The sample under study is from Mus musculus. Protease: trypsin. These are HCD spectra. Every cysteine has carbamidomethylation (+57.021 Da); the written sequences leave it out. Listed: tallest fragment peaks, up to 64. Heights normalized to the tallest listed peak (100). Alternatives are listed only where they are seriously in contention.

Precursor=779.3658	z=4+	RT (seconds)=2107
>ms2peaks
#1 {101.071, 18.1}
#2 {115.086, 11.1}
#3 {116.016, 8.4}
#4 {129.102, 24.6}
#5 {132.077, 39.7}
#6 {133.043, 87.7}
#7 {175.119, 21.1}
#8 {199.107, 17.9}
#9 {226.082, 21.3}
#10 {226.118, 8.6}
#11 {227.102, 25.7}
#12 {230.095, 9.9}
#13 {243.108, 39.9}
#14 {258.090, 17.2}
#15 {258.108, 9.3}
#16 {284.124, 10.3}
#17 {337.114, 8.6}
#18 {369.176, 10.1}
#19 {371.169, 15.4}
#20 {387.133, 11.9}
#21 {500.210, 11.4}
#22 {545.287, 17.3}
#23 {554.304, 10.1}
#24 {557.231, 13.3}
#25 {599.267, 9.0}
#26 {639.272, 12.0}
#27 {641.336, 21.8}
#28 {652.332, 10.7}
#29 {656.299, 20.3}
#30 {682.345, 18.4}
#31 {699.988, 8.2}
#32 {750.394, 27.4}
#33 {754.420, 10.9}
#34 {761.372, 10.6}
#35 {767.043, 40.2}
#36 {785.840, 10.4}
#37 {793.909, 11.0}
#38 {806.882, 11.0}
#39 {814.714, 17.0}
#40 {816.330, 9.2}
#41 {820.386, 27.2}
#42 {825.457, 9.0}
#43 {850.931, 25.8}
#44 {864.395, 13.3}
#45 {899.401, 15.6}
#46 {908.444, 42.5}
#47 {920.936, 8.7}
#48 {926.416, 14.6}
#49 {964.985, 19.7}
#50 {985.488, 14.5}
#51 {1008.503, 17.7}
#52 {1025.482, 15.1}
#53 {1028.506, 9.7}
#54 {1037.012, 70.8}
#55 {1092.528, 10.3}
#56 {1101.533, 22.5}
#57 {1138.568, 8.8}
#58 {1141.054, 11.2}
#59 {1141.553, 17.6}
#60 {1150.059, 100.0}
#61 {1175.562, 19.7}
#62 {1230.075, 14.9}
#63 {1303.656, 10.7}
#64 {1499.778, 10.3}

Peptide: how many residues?
27 residues long.

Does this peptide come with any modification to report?
Reportable modification: yes; oxidation to kynurenine on W19.

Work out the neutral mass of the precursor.
Result 3113.434 Da; calc: (m/z − 1.00728) × 4.

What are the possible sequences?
{"NQQEGVCPEGSIDNSPVKW(kyn)CALSHLER": "probable, 90%"}

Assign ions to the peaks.
175.119 (y(1)), 554.304 (y(4)), 641.336 (y(5)), 754.420 (y(6)), 825.457 (y(7)), 985.488 (y(8)), 1175.562 (y(9)), 1303.656 (y(10)), 652.332 (y(10)++), 1499.778 (y(12)), 750.394 (y(12)++), 793.909 (y(13)++), 850.931 (y(14)++), 908.444 (y(15)++), 964.985 (y(16)++), 1008.503 (y(17)++), 1037.012 (y(18)++), 1101.533 (y(19)++), 1150.059 (y(20)++), 767.043 (y(20)+++), 1230.075 (y(21)++), 820.386 (y(21)+++), 243.108 (b(2)), 371.169 (b(3)), 500.210 (b(4)), 557.231 (b(5)), 656.299 (b(6)), 816.330 (b(7)), 1028.506 (y(18)-NH3++), 1092.528 (y(19)-H2O++), 1141.054 (y(20)-H2O++), 1141.553 (y(20)-NH3++), 226.082 (b(2)-NH3), 639.272 (b(6)-NH3), 199.107 (internal-PE-CO), 227.102 (internal-PE), 230.095 (internal-CP-CO), 258.090 (internal-CP), 258.108 (internal-QE), 284.124 (internal-PEG), 387.133 (internal-CPE), 599.267 (internal-PEGSID), 101.071 (Imm-Q), 133.043 (Imm-C(cam))

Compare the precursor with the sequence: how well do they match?
Error +1.5 ppm vs. calculated m/z 779.3646.

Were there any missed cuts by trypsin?
The number of missed sites is 1: after K18.

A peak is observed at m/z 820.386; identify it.
That peak, m/z 820.386, is y(21)+++: the last 21 residues (CPEGSIDNSPVKWCALSHLER), charge 3+.